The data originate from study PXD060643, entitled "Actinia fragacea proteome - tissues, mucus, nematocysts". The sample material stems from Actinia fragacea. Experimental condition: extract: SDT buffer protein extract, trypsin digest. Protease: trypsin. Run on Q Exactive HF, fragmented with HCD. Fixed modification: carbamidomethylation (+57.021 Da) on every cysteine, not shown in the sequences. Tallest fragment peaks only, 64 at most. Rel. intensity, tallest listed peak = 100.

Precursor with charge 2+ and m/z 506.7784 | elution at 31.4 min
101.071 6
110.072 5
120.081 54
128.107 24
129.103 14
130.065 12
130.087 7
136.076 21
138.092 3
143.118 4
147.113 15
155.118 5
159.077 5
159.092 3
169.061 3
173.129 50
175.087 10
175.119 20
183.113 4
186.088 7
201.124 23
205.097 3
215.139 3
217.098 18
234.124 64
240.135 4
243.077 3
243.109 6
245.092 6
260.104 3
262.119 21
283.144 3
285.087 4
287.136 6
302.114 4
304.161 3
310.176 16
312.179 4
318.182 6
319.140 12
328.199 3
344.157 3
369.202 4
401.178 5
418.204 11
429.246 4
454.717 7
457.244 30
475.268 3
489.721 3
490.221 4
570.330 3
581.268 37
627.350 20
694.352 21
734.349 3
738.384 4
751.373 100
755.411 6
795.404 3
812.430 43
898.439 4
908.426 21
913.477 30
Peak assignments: immonium Q = 101.071, immonium F = 120.081, y1-H2O = 129.103, y1-NH3 = 130.087, immonium Y = 136.076, y1 = 147.113, a2 = 173.129, b2-H2O = 183.113, b2 = 201.124, b3-H2O = 240.135, int(GQG) = 243.109, int(TGQ) = 287.136, y2 = 310.176, int(GIF) = 318.182, int(TGQG) = 344.157, y3 = 457.244, y4 = 570.330, y5 = 627.350, y6-NH3 = 738.384, y6 = 755.411, y7-NH3 = 795.404, y7 = 812.430, y8 = 913.477
Sequence: VTGQGIFYK
Assignment confidence: secure
Modified residues: none
Chemical formula: C48H73N11O13
Calculated monoisotopic mass: 1011.5389 Da
Precursor error: +3.3 ppm
Intensity explained: 44%
Backbone bonds with an ion: 8 of 8
Source protein: Uncharacterized protein LOC116288165 isoform X1 (LOC116288165, A0A6P8HDY0)
Position in protein: 163-171
Order taken from the database: none
Likely also present: NFGLYNER [z=2] - y1 = 175.119, b2 = 262.119, y2 = 304.161, b3 = 319.140, y3 = 418.204, y4 = 581.268, y5 = 694.352, y6 = 751.373, y7 = 898.439